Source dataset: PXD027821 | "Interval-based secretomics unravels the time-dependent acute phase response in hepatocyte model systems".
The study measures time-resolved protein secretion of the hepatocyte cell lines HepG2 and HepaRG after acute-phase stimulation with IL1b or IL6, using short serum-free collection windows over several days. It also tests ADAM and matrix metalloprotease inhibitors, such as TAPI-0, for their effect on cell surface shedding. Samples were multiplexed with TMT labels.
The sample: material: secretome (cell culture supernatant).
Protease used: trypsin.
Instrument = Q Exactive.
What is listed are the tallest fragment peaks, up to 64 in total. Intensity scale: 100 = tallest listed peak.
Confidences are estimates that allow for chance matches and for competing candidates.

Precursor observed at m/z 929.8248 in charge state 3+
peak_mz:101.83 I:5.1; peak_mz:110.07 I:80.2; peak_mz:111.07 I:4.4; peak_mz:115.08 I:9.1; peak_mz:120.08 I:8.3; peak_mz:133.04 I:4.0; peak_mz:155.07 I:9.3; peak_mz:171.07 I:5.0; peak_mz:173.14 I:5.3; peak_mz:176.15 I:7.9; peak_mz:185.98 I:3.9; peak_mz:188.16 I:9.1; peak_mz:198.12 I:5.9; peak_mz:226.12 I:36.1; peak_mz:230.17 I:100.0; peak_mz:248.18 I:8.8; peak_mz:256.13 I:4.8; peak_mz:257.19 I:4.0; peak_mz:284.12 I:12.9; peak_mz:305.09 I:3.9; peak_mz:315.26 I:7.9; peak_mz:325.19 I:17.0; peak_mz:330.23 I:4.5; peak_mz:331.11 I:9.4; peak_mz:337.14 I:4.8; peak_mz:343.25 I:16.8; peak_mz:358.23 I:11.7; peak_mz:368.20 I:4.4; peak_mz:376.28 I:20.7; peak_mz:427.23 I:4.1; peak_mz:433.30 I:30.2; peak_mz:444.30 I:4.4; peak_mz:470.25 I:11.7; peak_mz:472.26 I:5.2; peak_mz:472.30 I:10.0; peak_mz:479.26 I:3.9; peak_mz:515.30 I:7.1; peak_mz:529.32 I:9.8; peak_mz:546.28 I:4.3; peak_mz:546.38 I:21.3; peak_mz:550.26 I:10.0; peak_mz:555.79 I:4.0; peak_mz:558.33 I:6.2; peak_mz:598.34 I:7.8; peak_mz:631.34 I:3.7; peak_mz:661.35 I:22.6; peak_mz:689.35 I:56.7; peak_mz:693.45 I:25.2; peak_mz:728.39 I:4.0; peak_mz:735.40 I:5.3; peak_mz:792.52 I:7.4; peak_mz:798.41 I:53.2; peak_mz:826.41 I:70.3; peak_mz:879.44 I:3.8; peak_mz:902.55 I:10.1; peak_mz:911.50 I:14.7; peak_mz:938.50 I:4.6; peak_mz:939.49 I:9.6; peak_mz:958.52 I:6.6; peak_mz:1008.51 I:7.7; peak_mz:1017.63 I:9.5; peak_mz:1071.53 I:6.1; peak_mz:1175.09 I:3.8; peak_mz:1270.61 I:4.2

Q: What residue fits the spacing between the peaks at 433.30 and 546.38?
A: The spacing of 113.08 matches leucine or isoleucine (L/I), whose residue mass is 113.08.

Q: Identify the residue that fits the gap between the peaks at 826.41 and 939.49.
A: The peaks are 113.08 apart, matching leucine or isoleucine (L/I) with residue mass 113.08.

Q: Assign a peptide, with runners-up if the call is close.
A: (+229.16)-IEGC(+57.02)HIC(+57.02)TSVTPGEPQVFLGK(+229.16) - firm, 99%

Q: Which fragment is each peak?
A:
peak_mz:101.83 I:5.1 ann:?; peak_mz:110.07 I:80.2 ann:immonium H; peak_mz:111.07 I:4.4 ann:?; peak_mz:115.08 I:9.1 ann:?; peak_mz:120.08 I:8.3 ann:?; peak_mz:133.04 I:4.0 ann:?; peak_mz:155.07 I:9.3 ann:?; peak_mz:171.07 I:5.0 ann:?; peak_mz:173.14 I:5.3 ann:?; peak_mz:176.15 I:7.9 ann:?; peak_mz:185.98 I:3.9 ann:?; peak_mz:188.16 I:9.1 ann:?; peak_mz:198.12 I:5.9 ann:PQ-CO internal; peak_mz:226.12 I:36.1 ann:PQ internal; peak_mz:230.17 I:100.0 ann:tag ion; peak_mz:248.18 I:8.8 ann:?; peak_mz:256.13 I:4.8 ann:TPG internal; peak_mz:257.19 I:4.0 ann:?; peak_mz:284.12 I:12.9 ann:PGE internal; peak_mz:305.09 I:3.9 ann:?; peak_mz:315.26 I:7.9 ann:a1+; peak_mz:325.19 I:17.0 ann:PQV internal; peak_mz:330.23 I:4.5 ann:?; peak_mz:331.11 I:9.4 ann:?; peak_mz:337.14 I:4.8 ann:?; peak_mz:343.25 I:16.8 ann:b1+; peak_mz:358.23 I:11.7 ann:?; peak_mz:368.20 I:4.4 ann:?; peak_mz:376.28 I:20.7 ann:y1+; peak_mz:427.23 I:4.1 ann:?; peak_mz:433.30 I:30.2 ann:y2+; peak_mz:444.30 I:4.4 ann:a2+; peak_mz:470.25 I:11.7 ann:b6++; peak_mz:472.26 I:5.2 ann:PQVF internal; peak_mz:472.30 I:10.0 ann:b2+; peak_mz:479.26 I:3.9 ann:?; peak_mz:515.30 I:7.1 ann:?; peak_mz:529.32 I:9.8 ann:b3+; peak_mz:546.28 I:4.3 ann:?; peak_mz:546.38 I:21.3 ann:y3+; peak_mz:550.26 I:10.0 ann:b7++; peak_mz:555.79 I:4.0 ann:?; peak_mz:558.33 I:6.2 ann:?; peak_mz:598.34 I:7.8 ann:?; peak_mz:631.34 I:3.7 ann:?; peak_mz:661.35 I:22.6 ann:a4+; peak_mz:689.35 I:56.7 ann:b4+; peak_mz:693.45 I:25.2 ann:y4+; peak_mz:728.39 I:4.0 ann:?; peak_mz:735.40 I:5.3 ann:?; peak_mz:792.52 I:7.4 ann:y5+; peak_mz:798.41 I:53.2 ann:a5+; peak_mz:826.41 I:70.3 ann:b5+; peak_mz:879.44 I:3.8 ann:?; peak_mz:902.55 I:10.1 ann:?; peak_mz:911.50 I:14.7 ann:a6+; peak_mz:938.50 I:4.6 ann:?; peak_mz:939.49 I:9.6 ann:b6+; peak_mz:958.52 I:6.6 ann:?; peak_mz:1008.51 I:7.7 ann:?; peak_mz:1017.63 I:9.5 ann:y7+; peak_mz:1071.53 I:6.1 ann:?; peak_mz:1175.09 I:3.8 ann:?; peak_mz:1270.61 I:4.2 ann:?

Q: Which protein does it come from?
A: Kinesin-like protein KIF21A (KIF21A, Q7Z4S6), residues 25 to 45.

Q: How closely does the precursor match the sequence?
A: theoretical_mz=929.8240; error=+0.9 ppm.

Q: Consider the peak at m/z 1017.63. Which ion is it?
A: m/z: 1017.63 | Ion: y7+ | Description: the last 7 residues (PQVFLGK), charge 1+